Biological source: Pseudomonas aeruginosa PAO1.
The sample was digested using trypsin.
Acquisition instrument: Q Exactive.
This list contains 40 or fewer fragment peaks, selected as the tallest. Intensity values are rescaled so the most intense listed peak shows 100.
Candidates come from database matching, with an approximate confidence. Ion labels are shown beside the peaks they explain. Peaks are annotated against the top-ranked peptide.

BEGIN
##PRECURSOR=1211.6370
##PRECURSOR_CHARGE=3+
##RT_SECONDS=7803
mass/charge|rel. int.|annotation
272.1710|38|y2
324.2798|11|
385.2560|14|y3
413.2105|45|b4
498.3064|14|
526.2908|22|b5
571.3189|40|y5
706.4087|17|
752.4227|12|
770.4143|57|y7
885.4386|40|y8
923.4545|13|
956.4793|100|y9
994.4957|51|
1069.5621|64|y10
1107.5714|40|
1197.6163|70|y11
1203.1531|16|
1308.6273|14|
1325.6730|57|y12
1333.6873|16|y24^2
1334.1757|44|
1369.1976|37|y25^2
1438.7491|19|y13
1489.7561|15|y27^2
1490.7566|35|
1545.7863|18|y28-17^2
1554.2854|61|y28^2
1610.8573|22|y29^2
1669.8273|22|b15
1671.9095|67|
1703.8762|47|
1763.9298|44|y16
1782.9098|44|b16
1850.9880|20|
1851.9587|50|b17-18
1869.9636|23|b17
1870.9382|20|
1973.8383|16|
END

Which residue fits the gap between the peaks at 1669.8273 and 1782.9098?
The peaks are 113.0825 apart, matching leucine or isoleucine (L/I) with residue mass 113.0841.

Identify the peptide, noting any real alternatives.
1) NLGQIEQLAGC(+57.02)DRLTISPDLLQQLADAQGELPR	90%